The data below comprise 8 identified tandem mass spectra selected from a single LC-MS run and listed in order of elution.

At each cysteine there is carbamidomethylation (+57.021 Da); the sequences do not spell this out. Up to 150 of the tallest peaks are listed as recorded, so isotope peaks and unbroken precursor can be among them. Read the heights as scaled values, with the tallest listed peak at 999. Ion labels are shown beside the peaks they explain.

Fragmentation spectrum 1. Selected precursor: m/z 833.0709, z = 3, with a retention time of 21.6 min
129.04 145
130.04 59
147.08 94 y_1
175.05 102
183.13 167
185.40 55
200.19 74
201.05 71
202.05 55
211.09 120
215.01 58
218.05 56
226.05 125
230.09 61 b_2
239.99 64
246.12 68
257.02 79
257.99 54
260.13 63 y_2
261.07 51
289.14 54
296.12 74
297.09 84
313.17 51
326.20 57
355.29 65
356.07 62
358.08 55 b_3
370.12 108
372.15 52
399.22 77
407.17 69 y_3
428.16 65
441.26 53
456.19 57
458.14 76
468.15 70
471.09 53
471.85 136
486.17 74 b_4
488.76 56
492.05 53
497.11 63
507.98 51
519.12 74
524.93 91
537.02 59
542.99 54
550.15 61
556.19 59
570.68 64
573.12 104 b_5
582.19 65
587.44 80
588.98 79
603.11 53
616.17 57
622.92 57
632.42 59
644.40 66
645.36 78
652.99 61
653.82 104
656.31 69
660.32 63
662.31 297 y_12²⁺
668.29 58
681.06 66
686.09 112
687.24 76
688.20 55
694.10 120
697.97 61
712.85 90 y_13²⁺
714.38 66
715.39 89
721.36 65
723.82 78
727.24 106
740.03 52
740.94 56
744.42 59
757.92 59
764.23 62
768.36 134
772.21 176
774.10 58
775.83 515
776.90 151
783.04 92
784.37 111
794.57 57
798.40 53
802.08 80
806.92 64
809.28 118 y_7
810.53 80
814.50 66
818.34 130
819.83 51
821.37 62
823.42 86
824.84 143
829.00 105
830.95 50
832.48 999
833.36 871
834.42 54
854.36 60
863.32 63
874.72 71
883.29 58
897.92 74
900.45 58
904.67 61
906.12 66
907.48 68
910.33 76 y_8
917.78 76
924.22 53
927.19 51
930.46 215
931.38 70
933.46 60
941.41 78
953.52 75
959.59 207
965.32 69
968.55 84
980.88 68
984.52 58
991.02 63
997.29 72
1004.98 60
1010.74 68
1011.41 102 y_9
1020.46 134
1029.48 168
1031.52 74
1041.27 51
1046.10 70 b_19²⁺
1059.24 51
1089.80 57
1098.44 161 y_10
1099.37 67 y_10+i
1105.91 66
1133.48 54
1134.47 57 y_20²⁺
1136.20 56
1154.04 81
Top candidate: TQQQSIQQMTPQSTTSSNNFLK, 0.99
Modifications: none
Molecular formula: C103H169N31O39S

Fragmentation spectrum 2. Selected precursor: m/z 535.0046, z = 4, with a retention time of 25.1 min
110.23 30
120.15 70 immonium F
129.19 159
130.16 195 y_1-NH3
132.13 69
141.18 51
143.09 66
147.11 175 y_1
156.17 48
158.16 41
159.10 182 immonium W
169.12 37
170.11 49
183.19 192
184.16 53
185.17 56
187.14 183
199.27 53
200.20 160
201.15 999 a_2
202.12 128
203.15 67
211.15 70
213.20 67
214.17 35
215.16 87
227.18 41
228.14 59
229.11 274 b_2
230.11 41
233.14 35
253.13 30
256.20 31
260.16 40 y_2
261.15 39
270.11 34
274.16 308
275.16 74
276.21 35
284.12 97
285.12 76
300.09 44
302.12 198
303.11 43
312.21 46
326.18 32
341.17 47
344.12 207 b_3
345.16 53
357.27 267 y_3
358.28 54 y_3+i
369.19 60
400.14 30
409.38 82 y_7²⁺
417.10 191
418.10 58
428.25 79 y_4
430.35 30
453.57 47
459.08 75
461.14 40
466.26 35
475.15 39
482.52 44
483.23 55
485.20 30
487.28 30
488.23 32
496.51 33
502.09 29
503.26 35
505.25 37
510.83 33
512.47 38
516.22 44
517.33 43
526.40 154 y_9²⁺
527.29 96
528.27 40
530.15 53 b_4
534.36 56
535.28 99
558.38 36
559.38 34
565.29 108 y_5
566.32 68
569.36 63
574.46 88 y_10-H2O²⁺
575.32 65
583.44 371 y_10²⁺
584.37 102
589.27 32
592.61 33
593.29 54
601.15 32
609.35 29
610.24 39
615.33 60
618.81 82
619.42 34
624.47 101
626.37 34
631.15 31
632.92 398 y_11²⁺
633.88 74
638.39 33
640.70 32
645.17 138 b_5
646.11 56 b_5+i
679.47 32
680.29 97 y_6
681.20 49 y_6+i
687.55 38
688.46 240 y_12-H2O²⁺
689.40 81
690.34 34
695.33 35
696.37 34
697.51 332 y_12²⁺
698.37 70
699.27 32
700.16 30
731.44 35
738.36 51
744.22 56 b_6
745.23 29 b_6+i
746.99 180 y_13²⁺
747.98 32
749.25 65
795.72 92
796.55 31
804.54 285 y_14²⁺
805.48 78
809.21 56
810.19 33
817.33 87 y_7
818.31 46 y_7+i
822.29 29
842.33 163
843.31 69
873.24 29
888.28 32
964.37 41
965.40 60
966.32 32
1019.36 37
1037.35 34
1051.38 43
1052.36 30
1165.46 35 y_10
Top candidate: DLDWDVEVNSFHDHAPIK, 0.99
Modifications: none
Molecular formula: C96H137N25O31

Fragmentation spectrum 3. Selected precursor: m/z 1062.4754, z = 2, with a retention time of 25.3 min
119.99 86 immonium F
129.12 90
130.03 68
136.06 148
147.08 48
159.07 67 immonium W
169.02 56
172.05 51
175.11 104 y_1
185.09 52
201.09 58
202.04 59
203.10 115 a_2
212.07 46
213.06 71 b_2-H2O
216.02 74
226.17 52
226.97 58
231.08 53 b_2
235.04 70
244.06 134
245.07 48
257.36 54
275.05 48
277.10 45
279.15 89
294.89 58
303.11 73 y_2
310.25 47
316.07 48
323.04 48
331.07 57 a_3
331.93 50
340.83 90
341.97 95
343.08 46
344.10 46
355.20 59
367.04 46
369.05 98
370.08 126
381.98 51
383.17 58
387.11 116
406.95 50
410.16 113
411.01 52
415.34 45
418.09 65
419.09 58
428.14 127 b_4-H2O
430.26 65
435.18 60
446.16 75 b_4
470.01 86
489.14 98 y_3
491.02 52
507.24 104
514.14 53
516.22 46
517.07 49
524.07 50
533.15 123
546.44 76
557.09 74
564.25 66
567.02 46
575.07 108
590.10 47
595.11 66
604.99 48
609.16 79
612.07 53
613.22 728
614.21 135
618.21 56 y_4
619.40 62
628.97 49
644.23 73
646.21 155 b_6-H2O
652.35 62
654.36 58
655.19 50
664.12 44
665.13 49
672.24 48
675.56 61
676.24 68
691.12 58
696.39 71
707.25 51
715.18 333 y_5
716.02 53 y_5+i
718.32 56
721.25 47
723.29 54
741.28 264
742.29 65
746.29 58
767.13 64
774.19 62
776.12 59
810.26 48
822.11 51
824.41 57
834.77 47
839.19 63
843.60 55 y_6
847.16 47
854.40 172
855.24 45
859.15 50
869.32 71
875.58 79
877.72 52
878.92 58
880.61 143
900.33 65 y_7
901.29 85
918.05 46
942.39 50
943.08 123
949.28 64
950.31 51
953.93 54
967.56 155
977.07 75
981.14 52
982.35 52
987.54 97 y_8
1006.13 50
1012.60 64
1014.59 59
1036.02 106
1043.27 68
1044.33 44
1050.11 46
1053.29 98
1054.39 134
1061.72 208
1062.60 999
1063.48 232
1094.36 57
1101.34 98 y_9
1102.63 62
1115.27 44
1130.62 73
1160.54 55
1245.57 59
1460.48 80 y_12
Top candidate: ETQSFAPFDNSGQPEWQR, 0.99
Modifications: none
Molecular formula: C93H130N26O32
Protein's organism: Drosophila melanogaster

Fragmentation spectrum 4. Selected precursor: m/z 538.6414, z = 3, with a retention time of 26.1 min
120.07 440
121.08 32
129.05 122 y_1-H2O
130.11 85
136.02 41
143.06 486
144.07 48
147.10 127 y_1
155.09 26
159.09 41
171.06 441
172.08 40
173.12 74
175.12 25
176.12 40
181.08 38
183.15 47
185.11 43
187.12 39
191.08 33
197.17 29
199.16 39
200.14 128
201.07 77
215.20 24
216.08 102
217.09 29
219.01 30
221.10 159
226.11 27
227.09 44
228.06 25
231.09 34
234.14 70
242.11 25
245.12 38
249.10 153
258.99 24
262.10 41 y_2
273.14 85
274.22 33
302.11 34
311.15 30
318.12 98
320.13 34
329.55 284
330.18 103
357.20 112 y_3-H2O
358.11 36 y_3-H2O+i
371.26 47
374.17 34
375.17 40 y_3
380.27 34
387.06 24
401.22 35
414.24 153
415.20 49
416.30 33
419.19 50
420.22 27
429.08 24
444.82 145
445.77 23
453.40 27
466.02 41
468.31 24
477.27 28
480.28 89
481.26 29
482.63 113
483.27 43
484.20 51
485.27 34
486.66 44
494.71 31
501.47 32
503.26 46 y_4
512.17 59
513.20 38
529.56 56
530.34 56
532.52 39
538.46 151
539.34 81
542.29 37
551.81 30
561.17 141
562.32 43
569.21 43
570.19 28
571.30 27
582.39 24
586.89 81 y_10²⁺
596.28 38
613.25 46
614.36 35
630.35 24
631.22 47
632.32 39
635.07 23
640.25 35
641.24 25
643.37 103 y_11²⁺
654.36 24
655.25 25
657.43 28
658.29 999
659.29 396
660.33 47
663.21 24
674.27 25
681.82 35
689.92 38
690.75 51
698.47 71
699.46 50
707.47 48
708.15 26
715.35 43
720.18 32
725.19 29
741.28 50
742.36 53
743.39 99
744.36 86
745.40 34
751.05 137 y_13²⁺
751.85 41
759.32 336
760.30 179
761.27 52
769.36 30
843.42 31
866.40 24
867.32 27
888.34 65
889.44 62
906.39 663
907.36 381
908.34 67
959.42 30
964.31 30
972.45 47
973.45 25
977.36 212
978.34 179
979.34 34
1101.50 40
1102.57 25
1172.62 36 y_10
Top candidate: ISQLAEEVIQKLDK, 0.99
Modifications: none
Molecular formula: C71H124N18O24
Protein's organism: Drosophila melanogaster

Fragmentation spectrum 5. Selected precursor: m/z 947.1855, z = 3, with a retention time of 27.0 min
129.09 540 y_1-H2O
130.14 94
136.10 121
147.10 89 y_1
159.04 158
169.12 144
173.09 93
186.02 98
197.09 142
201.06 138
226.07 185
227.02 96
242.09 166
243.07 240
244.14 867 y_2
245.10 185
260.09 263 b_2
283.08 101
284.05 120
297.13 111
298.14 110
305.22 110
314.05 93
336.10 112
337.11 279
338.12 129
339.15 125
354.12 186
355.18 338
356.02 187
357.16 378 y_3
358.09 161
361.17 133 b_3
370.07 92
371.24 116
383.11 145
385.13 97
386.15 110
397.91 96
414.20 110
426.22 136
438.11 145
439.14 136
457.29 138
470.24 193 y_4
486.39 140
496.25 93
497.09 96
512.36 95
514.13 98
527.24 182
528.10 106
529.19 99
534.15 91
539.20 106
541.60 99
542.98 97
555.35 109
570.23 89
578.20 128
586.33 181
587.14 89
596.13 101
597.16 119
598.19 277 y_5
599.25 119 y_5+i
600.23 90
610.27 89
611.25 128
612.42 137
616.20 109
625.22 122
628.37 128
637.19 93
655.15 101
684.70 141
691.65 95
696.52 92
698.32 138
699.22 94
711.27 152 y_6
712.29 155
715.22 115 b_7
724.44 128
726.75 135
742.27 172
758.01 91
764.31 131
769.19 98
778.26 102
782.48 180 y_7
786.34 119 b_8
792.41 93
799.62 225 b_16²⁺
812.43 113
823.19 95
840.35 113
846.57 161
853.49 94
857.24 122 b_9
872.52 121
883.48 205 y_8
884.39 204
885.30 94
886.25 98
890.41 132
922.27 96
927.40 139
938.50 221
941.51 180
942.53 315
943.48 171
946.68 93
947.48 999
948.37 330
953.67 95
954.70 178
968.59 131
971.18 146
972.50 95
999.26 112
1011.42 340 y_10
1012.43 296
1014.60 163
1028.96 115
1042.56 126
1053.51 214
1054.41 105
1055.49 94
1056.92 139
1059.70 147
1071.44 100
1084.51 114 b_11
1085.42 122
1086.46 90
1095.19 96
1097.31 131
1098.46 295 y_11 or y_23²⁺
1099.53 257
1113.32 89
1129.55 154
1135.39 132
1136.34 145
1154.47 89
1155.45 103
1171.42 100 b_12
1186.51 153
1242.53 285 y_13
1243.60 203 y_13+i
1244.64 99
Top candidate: MKTPVSAAANLSIQNAGSSGATAIQIIPK, 0.98
Modifications: none
Molecular formula: C122H211N35O40S
Protein's organism: Drosophila melanogaster

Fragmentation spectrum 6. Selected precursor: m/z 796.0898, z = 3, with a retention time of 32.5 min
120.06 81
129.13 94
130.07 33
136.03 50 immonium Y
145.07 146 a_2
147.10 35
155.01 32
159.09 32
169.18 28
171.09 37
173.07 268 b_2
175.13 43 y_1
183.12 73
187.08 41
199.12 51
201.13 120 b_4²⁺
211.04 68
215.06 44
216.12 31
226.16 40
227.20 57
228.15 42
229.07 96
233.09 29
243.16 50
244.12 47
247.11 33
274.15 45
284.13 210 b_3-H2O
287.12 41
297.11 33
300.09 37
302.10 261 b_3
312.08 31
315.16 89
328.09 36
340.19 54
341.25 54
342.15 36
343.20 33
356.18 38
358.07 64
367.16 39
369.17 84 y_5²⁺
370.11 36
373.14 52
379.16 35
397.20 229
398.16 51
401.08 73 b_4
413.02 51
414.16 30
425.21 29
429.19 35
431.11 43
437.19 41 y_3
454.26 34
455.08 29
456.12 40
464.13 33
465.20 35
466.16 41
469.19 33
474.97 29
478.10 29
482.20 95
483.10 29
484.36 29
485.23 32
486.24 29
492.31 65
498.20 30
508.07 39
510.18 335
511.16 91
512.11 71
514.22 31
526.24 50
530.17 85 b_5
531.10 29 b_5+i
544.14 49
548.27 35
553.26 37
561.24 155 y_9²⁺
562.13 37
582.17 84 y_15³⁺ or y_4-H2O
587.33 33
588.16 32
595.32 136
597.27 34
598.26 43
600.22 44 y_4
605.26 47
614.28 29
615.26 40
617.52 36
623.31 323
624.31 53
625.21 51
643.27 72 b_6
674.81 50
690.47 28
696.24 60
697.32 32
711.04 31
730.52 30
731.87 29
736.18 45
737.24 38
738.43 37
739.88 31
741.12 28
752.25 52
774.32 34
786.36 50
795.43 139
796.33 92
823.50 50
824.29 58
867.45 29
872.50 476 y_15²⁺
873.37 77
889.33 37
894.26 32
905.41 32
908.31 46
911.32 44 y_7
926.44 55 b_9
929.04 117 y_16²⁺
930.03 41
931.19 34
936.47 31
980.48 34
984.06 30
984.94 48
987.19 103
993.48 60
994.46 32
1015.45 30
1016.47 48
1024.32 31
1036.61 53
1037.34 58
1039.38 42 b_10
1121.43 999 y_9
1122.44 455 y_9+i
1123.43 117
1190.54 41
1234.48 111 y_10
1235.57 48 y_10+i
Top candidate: TAEVELPGELLIPLSSHYYVR, 0.99
Modifications: none
Molecular formula: C110H172N26O33
Protein's organism: Drosophila melanogaster

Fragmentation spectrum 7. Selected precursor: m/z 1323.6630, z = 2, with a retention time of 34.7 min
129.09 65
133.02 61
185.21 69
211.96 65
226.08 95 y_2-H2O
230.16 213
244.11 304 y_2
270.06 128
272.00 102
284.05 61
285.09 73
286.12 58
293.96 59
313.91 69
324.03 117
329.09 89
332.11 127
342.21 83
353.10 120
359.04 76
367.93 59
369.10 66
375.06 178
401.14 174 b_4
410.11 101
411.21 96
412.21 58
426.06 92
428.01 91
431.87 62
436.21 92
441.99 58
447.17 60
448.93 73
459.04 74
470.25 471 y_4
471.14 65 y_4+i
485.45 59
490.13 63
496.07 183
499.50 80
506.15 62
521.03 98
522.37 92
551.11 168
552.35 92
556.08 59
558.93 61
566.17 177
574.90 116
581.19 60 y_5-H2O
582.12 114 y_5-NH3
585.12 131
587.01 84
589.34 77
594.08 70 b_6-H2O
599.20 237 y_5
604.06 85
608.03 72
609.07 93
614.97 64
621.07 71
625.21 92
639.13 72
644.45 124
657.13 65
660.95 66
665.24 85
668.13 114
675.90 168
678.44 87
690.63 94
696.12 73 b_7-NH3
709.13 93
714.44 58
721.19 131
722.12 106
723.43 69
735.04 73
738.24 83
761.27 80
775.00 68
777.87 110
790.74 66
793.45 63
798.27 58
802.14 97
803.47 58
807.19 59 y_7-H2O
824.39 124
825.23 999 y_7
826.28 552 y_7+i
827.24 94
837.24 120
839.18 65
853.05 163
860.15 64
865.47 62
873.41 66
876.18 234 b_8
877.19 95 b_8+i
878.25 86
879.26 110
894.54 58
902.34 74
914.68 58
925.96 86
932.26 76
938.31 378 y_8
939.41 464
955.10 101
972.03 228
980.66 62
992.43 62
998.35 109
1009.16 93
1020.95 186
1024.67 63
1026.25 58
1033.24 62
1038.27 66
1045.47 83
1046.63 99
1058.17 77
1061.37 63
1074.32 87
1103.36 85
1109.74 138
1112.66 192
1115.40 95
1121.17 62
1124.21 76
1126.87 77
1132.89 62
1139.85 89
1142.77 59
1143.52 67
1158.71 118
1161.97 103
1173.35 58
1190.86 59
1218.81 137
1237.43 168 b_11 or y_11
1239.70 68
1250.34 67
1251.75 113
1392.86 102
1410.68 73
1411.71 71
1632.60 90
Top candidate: LGDDPNTYYVVATSLVIPEEPEPK, 0.90
Modifications: none
Molecular formula: C120H184N26O41
Protein's organism: Drosophila melanogaster

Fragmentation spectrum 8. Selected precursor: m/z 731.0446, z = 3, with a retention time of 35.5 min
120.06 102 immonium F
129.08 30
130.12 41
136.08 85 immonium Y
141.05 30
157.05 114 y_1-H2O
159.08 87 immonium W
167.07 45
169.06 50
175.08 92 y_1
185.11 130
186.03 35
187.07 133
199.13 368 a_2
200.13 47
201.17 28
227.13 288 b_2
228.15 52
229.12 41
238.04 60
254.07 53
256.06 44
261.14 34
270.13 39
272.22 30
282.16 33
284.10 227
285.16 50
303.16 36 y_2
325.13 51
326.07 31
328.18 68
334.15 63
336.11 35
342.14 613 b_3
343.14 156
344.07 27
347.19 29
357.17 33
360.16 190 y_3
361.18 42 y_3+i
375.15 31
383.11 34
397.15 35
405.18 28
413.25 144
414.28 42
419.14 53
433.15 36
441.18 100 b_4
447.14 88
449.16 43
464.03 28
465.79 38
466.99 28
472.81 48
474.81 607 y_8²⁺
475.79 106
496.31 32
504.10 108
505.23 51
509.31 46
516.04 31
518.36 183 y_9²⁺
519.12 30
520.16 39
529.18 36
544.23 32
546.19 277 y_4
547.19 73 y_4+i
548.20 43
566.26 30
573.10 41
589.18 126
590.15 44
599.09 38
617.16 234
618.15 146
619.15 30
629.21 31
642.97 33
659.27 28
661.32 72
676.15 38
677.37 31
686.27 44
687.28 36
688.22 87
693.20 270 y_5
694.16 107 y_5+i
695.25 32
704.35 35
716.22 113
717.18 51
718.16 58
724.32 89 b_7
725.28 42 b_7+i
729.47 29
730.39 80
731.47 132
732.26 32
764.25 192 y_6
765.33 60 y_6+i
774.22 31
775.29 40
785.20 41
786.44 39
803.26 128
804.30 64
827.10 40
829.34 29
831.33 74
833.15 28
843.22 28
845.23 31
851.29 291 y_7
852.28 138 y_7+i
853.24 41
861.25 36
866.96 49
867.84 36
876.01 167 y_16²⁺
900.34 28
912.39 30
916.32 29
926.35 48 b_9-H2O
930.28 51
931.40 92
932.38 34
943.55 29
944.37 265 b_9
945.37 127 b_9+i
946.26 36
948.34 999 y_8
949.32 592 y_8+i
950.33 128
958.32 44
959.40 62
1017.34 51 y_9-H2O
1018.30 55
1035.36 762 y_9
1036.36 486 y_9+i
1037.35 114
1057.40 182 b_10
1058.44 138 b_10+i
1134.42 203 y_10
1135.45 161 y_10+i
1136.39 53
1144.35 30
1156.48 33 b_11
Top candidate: LLDVPADYGLVSPSAFWGQR, 0.99
Modifications: none
Molecular formula: C102H151N25O29

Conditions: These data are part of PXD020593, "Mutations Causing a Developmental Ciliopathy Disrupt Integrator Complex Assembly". Organisms in this study: Drosophila melanogaster and Homo sapiens. The study identifies INTS13 germline variants in families with an oral-facial-digital ciliopathy and tests how they affect Integrator complex assembly. These runs are affinity pull-downs from nuclear extracts of S2 cells expressing tagged wild-type INTS13, the two patient-derived INTS13 variants, or INTS15, compared with control pull-downs, to identify co-purifying Integrator subunits. Nuclear extracts, anti-FLAG agarose immunoprecipitation, S-Trap digestion with trypsin; nanoLC-MS/MS on C18 PepMap column, Orbitrap Fusion, positive mode top-speed DDA with ion-trap CID MS/MS, label free. Sample conditions: strain: S2. Peptides were produced with trypsin as the protease. Instrument used: Orbitrap Fusion. Fragment masses are of low resolution, good to about 0.5 m/z.